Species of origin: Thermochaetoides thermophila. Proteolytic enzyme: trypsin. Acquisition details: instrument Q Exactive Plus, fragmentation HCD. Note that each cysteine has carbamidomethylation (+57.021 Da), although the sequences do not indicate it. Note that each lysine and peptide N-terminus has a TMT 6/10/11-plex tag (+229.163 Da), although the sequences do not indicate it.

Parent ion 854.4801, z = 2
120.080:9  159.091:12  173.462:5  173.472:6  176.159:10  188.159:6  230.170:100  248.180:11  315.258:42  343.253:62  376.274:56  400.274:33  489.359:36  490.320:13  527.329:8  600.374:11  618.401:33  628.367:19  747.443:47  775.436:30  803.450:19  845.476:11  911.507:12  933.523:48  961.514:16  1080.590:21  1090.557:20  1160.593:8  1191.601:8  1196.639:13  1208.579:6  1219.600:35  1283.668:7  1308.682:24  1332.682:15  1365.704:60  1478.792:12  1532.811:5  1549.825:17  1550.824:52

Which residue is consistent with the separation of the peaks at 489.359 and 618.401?
gap=129.042; residue=glutamate (E); residue mass=129.043

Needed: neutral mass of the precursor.
From (m/z − 1.00728) × 2 we get 1706.946 Da.

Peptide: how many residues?
10 residues long.

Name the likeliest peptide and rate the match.
IGPMFWEEIK (near certain)

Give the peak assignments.
376.274 y1; 489.359 y2; 618.401 y3; 747.443 y4; 933.523 y5; 1080.590 y6; 1308.682 y8; 1365.704 y9; 343.253 b1; 400.274 b2; 628.367 b4; 775.436 b5; 961.514 b6; 1090.557 b7; 1219.600 b8; 1332.682 b9; 315.258 a1; 600.374 a4; 1191.601 a8; 845.476 parent-18(2+); 120.080 imm. F; 159.091 imm. W; 230.170 whole tag

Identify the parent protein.
Cellobiose dehydrogenase-like protein (CTHT_0022390, G0S434, Chaetomium thermophilum), residues 601 to 610.

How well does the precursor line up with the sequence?
Error in ppm: -0.9 (calculated m/z 854.4808).

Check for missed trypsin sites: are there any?
No site was missed.